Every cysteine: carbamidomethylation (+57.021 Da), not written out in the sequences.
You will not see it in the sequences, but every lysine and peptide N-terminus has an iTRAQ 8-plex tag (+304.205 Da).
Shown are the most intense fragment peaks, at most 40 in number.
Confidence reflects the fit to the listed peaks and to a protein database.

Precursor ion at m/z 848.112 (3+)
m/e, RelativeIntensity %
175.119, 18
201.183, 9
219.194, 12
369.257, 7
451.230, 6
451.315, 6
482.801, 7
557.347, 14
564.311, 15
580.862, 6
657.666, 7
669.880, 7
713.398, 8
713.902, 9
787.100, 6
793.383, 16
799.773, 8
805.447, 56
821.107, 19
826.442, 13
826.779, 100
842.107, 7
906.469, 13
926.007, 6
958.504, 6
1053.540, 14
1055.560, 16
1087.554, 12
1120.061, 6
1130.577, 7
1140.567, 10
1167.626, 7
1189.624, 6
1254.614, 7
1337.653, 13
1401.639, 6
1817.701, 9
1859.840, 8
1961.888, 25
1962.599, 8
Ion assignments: 175.119 is y1, 369.257 is b1^2+, 451.230 is y3, 564.311 is y4, 793.383 is y6, 826.779 is prec-CH4SO^3+, 842.107 is prec-H2O^3+, 906.469 is y7, 1053.540 is y8, 1140.567 is y9, 1254.614 is y10, 1337.653 is y11-CH4SO, 1401.639 is y11
Peptide call: KGM[Oxidation]SIM[Oxidation]NSFINDIFER 0.99
PTMs: oxidation on M3 and oxidation on M6
Chemical formula: C97[13C]14H180N28[15N]2O33S2
Theoretical neutral mass: 2541.3181 Da
Explained intensity: 43%
Bond coverage: 10 of 15
Measured neutral mass: 2541.314 Da
Residues whose order the peaks leave open: G2-I5, N11-D12, F14-E15

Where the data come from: The sample derives from Phaeodactylum tricornutum. The sample: material: cells; fraction: fraction 2. What were the spectra measured on? LTQ Orbitrap Velos.